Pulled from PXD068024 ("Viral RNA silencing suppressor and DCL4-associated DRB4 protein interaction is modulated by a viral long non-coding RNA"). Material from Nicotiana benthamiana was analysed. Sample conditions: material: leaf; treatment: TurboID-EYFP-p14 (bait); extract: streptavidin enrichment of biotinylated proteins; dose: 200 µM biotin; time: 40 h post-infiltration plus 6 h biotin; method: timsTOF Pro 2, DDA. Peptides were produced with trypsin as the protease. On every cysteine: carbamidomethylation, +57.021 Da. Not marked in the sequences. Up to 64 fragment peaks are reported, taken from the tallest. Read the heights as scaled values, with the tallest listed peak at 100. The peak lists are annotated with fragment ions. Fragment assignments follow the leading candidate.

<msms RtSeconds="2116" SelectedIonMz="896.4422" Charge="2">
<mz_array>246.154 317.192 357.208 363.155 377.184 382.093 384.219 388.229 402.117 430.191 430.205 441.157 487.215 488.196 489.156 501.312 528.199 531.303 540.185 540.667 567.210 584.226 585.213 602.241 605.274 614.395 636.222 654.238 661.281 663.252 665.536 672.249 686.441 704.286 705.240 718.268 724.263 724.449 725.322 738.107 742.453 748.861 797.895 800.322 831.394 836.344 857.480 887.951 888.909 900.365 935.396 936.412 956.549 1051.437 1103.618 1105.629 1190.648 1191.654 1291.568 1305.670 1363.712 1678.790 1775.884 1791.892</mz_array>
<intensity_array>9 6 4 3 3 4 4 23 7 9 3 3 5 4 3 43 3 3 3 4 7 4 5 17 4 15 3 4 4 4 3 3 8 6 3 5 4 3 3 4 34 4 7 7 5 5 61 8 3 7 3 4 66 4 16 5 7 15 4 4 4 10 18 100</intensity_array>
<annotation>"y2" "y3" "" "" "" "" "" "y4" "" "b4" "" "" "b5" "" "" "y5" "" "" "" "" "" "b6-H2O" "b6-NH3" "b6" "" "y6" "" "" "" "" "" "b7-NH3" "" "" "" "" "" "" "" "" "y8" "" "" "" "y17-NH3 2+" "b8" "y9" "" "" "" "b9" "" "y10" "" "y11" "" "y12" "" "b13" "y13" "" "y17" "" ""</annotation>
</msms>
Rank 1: LSNDGDSFVDGAIIAAAR
Reliability: confident
Modified residues: none | Chemical formula: C76H122N22O28 | Precursor mass error: -5.6 ppm | Matched intensity: 54% | Bonds covered: 13 of 17 | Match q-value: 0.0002 | Neutral mass: 1790.870 Da